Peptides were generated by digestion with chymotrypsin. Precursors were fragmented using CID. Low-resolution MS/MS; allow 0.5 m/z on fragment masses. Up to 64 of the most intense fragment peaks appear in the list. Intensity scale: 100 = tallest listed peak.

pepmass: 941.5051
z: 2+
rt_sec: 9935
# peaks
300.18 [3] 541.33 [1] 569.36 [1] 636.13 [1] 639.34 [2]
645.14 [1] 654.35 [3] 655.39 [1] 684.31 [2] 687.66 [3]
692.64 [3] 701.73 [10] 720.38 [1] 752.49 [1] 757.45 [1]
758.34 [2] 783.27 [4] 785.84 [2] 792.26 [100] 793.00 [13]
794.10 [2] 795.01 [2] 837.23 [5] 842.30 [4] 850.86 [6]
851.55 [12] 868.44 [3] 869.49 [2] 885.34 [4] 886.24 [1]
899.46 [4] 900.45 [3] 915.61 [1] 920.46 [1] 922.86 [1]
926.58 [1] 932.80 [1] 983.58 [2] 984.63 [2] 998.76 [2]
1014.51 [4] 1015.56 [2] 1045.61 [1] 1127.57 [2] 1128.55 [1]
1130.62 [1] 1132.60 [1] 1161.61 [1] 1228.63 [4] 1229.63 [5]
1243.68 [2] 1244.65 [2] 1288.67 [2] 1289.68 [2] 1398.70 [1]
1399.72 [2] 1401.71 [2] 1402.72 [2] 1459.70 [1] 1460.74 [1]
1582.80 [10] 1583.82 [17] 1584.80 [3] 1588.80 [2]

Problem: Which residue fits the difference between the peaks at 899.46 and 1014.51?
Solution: Between the peaks lies a gap of 115.05, matching aspartate (D), for which the residue mass is 115.03.

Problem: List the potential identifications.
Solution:
  IWPSGITIDFLTDKLY - secure

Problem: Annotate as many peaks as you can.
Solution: 639.34 -> y(5), 899.46 -> y(7), 1014.51 -> y(8), 1228.63 -> y(10), 1582.80 -> y(14), 792.26 -> y(14)++, 300.18 -> b(2), 654.35 -> b(6), 868.44 -> b(8), 983.58 -> b(9), 1130.62 -> b(10), 1243.68 -> b(11), 1459.70 -> b(13), 655.39 -> b(6) isotope, 869.49 -> b(8) isotope, 900.45 -> y(7) isotope, 1015.56 -> y(8) isotope, 1244.65 -> b(11) isotope

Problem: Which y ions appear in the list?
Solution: y5, y7, y8, y10 and y14.

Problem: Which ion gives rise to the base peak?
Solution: It is y(14)++ at m/z 792.26: the last 14 residues (PSGITIDFLTDKLY), charge 2+.